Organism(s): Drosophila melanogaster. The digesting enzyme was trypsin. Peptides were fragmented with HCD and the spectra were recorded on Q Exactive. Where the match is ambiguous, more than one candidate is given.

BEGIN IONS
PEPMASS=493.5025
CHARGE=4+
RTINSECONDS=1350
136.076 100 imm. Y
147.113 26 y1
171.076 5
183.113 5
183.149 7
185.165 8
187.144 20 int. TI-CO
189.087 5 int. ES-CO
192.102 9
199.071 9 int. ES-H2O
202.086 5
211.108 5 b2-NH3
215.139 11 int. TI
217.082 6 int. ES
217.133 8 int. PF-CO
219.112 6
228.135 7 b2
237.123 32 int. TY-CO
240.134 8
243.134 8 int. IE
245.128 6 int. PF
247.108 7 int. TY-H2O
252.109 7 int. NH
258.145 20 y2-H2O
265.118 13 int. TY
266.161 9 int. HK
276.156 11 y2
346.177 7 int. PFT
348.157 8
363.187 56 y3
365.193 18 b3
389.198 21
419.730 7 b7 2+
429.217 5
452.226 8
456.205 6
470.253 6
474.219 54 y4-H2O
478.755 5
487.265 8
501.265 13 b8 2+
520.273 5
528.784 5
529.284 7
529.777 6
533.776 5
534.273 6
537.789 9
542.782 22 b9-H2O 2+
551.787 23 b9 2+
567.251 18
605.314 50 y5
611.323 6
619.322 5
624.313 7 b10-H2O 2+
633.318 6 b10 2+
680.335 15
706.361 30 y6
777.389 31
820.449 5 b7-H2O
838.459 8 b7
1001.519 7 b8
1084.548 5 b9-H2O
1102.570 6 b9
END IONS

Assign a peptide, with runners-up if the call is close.
LNHKPFTYTYTIESEK
ID confidence: near certain
Next best: none found

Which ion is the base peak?
Ion: imm. Y. m/z: 136.076. Corresponds to the immonium ion of tyrosine.

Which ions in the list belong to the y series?
y1, y2, y3, y5 and y6.

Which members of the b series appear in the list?
b2, b3, b7, b8, b9 and b10.